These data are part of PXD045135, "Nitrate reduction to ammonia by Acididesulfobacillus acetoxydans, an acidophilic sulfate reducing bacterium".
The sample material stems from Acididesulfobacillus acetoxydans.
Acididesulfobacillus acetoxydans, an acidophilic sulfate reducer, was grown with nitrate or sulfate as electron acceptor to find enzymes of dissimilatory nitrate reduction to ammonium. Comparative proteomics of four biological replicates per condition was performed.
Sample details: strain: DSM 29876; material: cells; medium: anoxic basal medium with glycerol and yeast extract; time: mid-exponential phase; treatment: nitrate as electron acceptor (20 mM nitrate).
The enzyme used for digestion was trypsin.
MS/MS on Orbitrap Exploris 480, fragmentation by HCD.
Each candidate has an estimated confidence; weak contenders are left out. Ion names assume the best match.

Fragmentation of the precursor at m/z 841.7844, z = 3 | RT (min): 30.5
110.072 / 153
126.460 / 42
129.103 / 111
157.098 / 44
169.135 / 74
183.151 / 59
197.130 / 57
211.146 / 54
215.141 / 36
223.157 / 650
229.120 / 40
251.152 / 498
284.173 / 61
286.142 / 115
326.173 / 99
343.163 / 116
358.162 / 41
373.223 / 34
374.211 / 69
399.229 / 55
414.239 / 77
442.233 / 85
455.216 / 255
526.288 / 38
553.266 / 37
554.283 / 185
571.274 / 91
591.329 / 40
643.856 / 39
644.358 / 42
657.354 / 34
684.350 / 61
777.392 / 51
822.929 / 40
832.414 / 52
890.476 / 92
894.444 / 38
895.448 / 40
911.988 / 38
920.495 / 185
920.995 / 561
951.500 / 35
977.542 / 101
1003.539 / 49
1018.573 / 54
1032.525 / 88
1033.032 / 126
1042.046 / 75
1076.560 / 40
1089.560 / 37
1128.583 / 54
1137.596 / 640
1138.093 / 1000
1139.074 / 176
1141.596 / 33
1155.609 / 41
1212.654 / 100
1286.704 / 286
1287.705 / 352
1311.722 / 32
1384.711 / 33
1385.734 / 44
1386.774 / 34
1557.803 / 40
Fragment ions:
m/z 284.173: y2
m/z 657.354: y5
m/z 1076.560: y8
m/z 1286.704: y10
m/z 643.856: y10++
m/z 920.495: y15++
m/z 286.142: b3
m/z 343.163: b4
m/z 442.233: b5
m/z 571.274: b6
m/z 684.350: b7
m/z 129.103: y1-H2O
m/z 911.988: y15-NH3++
m/z 1033.032: y17-NH3++
m/z 553.266: b6-H2O
m/z 414.239: a5
m/z 110.072: Imm-H
m/z 644.358: y10++ isotope
m/z 1287.705: y10 isotope
Interpretation: GDLGVEIPVEEVPLYQKEMIHK, 0.90
Mods: none
Elemental formula: C114H183N27O35S
Monoisotopic mass: 2522.3091 Da
Precursor error: +8.8 ppm
Matched intensity: 26%
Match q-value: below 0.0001
Protein: Pyruvate kinase (DEACI_2592, A0A8S0WZE6)
Protein positions: 243-264
Organism: Acididesulfobacillus acetoxydans
Order taken from the database: G1-L3, P8-V12, P13-L14, Y15-K17, E18-I20, H21-K22
Likely also present: HIPIYLTEDMVGHKLGEFAPTR [z=3] - b2 251.152, y3 373.223, y5 591.329, y7 777.392, y8 890.476, y9 1018.573, y11 1212.654, y12 1311.722, y14 1557.803